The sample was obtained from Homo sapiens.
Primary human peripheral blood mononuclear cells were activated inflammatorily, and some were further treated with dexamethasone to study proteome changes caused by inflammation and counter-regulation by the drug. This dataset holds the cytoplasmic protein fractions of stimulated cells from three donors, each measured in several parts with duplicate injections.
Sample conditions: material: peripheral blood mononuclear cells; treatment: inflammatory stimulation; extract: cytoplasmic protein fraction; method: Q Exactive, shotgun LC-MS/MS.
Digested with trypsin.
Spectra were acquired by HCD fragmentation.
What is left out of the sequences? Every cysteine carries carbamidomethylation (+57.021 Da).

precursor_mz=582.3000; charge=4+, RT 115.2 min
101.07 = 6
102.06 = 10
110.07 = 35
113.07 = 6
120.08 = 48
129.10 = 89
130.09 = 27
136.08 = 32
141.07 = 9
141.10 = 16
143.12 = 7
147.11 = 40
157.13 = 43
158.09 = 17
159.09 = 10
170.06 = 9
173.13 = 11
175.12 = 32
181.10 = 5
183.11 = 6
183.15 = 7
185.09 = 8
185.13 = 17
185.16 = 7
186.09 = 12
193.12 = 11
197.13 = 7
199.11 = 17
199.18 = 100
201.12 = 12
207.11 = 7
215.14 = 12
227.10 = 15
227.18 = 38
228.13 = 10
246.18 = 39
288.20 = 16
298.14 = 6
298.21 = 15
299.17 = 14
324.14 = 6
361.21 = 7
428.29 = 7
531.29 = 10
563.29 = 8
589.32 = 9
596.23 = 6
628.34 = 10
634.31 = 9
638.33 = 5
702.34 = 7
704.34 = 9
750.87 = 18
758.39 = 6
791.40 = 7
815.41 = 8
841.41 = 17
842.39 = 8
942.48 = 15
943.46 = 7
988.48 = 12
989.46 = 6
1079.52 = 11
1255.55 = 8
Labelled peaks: {"147.11": "y1", "246.18": "y2", "361.21": "y3", "589.32": "y5", "704.34": "y6", "841.41": "y7", "702.34": "y12++", "750.87": "y13++", "227.18": "b2", "298.21": "b3", "129.10": "y1-H2O", "130.09": "y1-NH3", "199.18": "a2", "157.13": "internal IA-CO", "158.09": "internal NA-CO", "185.13": "internal IA", "186.09": "internal NA", "199.11": "internal PE-CO", "227.10": "internal PE", "228.13": "internal IN", "298.14": "internal PEA", "299.17": "internal AIN", "102.06": "immonium E", "110.07": "immonium H", "120.08": "immonium F"}
Putative peptide: LIAINANDPEASKFHDIDDVK selected as M+1
Certainty: 90%
Modified residues: none; Elemental formula: C102H161N27O35; Monoisotopic mass: 2324.1648 Da; Protein: Inorganic pyrophosphatase 2, mitochondrial (PPA2, Q9H2U2); Position in protein: 204-224; Taxon: Homo sapiens; Observed mass: 2325.171 Da (M+1 peak); Residues the ladder does not order: I4-D8, E10-F14, I17-D18